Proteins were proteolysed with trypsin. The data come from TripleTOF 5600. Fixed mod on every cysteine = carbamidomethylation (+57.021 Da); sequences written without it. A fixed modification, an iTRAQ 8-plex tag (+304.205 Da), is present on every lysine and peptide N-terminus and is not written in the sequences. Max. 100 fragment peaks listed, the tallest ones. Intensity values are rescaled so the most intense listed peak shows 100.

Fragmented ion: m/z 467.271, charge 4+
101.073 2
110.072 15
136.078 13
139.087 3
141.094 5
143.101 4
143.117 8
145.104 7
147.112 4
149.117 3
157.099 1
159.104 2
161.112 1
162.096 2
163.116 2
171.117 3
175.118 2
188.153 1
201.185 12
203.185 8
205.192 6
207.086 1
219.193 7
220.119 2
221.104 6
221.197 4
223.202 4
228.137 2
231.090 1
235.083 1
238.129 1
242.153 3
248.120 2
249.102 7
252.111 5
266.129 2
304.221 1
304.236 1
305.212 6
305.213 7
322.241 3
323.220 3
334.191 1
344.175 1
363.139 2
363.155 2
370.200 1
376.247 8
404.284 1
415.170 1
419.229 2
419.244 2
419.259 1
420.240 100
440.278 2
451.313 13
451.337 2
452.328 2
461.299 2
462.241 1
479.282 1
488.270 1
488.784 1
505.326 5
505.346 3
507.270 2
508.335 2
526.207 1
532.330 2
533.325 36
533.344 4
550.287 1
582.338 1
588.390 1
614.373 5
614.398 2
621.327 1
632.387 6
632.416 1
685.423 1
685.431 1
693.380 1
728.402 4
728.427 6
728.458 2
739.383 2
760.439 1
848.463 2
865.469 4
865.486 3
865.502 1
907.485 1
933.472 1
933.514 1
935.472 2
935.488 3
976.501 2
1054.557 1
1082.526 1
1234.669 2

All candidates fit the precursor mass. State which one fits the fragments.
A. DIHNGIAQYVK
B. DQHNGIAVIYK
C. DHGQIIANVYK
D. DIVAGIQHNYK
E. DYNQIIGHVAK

DIVAGIQHNYK, listed as D.

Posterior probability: 99%
Fragment assignments: b1 at 420.24; b2 at 533.33; Imm-H at 110.07; y1 at 451.31; Imm-Y at 136.08; tag ion at 305.21; b3 at 632.39; y3 at 728.43; y2 at 614.37; a2 at 505.33; y4 at 865.49; y5-NH3 at 976.50; y8 at 1234.67; y4-NH3 at 848.46; y9⁴⁺ at 334.19; b4-H2O at 685.42; internal-HNY at 415.17; b5 at 760.44; y7²⁺ at 582.34